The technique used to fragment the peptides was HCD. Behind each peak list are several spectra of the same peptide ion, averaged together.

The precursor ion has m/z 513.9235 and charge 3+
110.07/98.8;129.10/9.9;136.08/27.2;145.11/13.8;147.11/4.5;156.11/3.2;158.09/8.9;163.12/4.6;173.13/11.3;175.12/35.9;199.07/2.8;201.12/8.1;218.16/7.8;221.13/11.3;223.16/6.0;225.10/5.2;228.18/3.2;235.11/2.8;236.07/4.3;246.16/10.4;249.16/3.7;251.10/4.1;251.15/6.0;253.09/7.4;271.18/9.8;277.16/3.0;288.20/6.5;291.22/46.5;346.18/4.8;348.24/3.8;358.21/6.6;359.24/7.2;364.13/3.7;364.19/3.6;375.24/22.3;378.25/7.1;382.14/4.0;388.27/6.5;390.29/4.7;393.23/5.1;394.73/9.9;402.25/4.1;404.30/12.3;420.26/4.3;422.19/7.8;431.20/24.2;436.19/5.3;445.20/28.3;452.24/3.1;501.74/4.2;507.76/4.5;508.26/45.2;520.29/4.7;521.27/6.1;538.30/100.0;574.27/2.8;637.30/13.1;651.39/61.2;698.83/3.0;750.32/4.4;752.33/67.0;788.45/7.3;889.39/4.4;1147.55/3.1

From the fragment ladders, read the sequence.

Precursor at m/z 513.9235 and 3+, hence neutral mass 1538.749 Da.

The y series goes from the C-terminus, and its starting value is water plus a proton (19.018):
y1 175.12: +156.10 = R
y2 288.20: +113.08 = L/I
y3 375.24: +87.04 = S
y4 538.30: +163.06 = Y
y5 651.39: +113.09 = L/I
y6 788.45: +137.06 = H
y? 1147.55: +359.10 = an open gap
Remaining mass between the last y ion and MH+: 392.21 = a gap that fits F + T, after taking off the terminal +144.10 (order open)

Start at 1.007 (a proton) and follow the b series from the N-terminus:
b1 246.16: +245.15 = T with the terminal +144.10
b2 393.23: +147.07 = F
b3 508.26: +115.03 = D
b4 637.30: +129.04 = E
b5 752.33: +115.03 = D
b6 889.39: +137.06 = H

The peptide assignment is [+144.1021]-TFDEDHLYSIR, for which the calculated mass is 1538.749 Da. These steps cannot tell L from I.

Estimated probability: 99%
Marked peaks:
175.12 → y1
288.20 → y2
375.24 → y3
538.30 → y4
651.39 → y5
788.45 → y6
394.73 → y6²⁺
452.24 → y7²⁺
1147.55 → y9
574.27 → y9²⁺
246.16 → b1
393.23 → b2
508.26 → b3
637.30 → b4
752.33 → b5
889.39 → b6
445.20 → b6²⁺
501.74 → b7²⁺
158.09 → y1-NH3
271.18 → y2-NH3
358.21 → y3-NH3
520.29 → y4-H2O
521.27 → y4-NH3
507.76 → y8-H2O²⁺
436.19 → b6-H2O²⁺
218.16 → a1
173.13 → int. SI-CO
201.12 → int. SI
223.16 → int. HL-CO
225.10 → int. DH-CO
249.16 → int. LY-CO
251.10 → int. YS
251.15 → int. HL
253.09 → int. DH
277.16 → int. LY
346.18 → int. LYS-H2O
364.13 → int. EDH-H2O
364.19 → int. LYS
382.14 → int. EDH
110.07 → immonium H
136.08 → immonium Y
145.11 → whole tag